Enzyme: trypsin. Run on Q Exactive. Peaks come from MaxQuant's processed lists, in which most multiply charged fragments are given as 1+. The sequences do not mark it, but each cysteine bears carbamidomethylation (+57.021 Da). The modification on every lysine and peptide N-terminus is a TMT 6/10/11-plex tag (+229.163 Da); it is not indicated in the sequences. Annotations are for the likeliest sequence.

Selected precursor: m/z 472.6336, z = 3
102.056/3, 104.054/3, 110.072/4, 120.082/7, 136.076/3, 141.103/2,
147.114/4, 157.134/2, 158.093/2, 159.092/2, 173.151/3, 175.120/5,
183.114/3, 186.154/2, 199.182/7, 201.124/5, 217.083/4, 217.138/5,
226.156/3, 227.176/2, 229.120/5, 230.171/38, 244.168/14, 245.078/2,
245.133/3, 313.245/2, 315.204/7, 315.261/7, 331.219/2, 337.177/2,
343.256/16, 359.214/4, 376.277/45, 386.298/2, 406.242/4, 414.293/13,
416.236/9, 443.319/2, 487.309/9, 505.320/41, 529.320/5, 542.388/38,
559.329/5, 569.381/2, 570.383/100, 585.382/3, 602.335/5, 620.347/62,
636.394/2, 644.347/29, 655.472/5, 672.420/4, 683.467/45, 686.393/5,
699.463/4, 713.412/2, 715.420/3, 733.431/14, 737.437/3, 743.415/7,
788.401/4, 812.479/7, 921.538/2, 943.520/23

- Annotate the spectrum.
  imm. E = 102.06, LL-CO internal = 199.18, LD-CO internal = 201.12, DE-CO internal = 217.08, LL internal = 227.18, LD internal = 229.12, tag ion = 230.17, DE internal = 245.08, a1+ = 315.26, b1+ = 343.26, y1+ = 376.28, a2+ = 386.30, b2+ = 414.29, a3+ = 443.32, y2-H2O+ = 487.31, y2+ = 505.32, a4+ = 542.39, b4+ = 570.38, y3-H2O+ = 602.34, y3+ = 620.35, a5+ = 655.47, b5+ = 683.47, y4-H2O+ = 715.42, y4+ = 733.43

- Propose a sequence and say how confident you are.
  LAGVLLDEK (confidence 99%)

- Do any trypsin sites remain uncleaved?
  No site was missed.

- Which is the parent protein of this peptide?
  Ancillary SecYEG translocon subunit (H16_A2362, Q0K964), residues 132 to 140.

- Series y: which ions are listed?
  y1, y2, y3 and y4.

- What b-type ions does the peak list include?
  b1, b2, b4 and b5.